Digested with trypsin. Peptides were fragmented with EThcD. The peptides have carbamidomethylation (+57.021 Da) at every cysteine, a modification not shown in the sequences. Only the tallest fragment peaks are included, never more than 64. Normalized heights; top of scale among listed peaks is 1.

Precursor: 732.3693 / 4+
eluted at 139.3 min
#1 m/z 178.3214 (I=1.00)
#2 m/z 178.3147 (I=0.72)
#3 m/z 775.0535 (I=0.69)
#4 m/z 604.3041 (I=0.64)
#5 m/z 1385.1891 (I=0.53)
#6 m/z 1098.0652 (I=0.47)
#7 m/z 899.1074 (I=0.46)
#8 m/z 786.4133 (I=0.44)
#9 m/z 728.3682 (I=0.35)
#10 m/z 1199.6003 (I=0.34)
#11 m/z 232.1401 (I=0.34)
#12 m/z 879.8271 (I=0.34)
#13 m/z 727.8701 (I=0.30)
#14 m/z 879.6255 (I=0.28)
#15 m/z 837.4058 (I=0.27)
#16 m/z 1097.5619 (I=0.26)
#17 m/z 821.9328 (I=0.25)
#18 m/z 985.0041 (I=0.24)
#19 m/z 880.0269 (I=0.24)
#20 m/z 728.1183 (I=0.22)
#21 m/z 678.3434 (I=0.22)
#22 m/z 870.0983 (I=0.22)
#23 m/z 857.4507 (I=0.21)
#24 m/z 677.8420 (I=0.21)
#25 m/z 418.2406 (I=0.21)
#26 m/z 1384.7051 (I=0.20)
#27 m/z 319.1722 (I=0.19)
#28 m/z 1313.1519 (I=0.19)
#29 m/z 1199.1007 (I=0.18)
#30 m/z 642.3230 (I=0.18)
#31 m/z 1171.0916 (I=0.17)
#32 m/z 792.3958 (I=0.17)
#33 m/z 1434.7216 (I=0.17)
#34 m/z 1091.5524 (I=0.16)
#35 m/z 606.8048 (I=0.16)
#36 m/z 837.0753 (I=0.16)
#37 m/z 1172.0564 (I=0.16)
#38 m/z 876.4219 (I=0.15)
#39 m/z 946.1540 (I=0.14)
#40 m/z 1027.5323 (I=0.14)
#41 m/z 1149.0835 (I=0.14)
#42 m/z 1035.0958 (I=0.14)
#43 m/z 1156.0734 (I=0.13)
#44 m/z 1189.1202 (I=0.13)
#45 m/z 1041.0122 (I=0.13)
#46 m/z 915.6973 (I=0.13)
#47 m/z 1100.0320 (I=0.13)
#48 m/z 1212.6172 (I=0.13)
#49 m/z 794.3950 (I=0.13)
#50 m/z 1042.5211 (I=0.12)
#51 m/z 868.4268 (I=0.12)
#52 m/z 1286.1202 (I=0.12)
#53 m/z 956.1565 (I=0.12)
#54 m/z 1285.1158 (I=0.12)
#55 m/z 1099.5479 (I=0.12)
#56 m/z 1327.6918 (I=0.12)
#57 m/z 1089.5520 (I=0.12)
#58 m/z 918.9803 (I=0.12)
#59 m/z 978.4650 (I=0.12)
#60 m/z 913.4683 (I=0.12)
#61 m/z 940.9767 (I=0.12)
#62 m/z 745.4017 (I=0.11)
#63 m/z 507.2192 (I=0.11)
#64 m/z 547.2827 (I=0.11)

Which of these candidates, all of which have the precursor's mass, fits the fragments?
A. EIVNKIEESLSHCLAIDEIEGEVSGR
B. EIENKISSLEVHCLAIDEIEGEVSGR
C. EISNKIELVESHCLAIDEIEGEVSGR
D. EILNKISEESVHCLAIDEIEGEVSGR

Candidate A. Matched b, y, c and z ions stand at 19 for A, 17 for B, 16 for C and 17 for D.

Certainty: 99%
Peaks accounted for:
- 232.1401: y2+
- 319.1722: y3+
- 418.2406: y4+
- 547.2827: y5+
- 604.3041: y6+
- 727.8701: p-H2O++++
- 728.1183: p-H2O++++ isotope
- 728.3682: p-H2O++++ 2nd isotope
- 775.0535: b20+++
- 837.0753: b22+++
- 837.4058: b22+++ isotope
- 870.0983: b23+++
- 899.1074: b24+++
- 918.9803: b16++
- 978.4650: z18++
- 985.0041: c17++
- 1041.0122: b18++
- 1097.5619: b19++
- 1098.0652: b19++ isotope
- 1172.0564: y21++
- 1199.1007: c21++
- 1199.6003: c21++ isotope
- 1285.1158: z23++
- 1313.1519: c23++
- 1385.1891: c25++